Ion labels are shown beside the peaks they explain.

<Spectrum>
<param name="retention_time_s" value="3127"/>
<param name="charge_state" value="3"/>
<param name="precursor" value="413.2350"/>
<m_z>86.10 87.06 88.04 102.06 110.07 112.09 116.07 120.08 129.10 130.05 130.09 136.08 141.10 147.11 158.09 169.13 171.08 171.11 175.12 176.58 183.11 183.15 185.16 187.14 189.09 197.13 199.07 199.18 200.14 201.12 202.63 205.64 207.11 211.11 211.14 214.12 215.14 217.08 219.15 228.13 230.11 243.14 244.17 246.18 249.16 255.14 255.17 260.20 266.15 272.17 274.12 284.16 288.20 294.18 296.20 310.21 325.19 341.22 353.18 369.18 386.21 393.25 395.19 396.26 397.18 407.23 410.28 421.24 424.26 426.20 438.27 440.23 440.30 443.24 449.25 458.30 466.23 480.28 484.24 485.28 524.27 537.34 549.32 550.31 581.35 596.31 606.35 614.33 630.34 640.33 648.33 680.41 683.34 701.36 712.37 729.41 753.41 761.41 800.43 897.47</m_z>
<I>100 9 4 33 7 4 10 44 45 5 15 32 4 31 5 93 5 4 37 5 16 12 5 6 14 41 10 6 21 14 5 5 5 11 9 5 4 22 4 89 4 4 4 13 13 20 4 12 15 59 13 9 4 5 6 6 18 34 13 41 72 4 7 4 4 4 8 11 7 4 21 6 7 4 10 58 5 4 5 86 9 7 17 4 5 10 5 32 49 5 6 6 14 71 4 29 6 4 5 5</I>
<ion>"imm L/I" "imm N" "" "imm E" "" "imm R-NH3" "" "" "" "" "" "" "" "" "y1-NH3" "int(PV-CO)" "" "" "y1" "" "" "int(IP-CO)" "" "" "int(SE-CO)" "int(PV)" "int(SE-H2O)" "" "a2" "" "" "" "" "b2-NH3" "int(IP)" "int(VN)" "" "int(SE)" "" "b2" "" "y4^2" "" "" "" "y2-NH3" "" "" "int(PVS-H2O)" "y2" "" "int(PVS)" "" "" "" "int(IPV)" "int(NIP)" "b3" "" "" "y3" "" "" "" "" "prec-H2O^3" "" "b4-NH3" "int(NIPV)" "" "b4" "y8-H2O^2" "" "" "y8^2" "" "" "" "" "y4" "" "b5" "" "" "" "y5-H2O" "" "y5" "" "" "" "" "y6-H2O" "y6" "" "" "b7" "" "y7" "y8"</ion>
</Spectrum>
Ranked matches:
- LNIPVSEVNPR [high, 99%]
Formula: C54H92N16O17
Calculated monoisotopic mass: 1236.6826 Da
Precursor error: +0.4 ppm
Intensity explained: 61%

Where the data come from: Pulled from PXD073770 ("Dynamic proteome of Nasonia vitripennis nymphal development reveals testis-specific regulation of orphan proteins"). In terms of species, the sample is from Nasonia vitripennis. Peptides were produced with trypsin as the protease. Mass spectrometer: Q Exactive HF.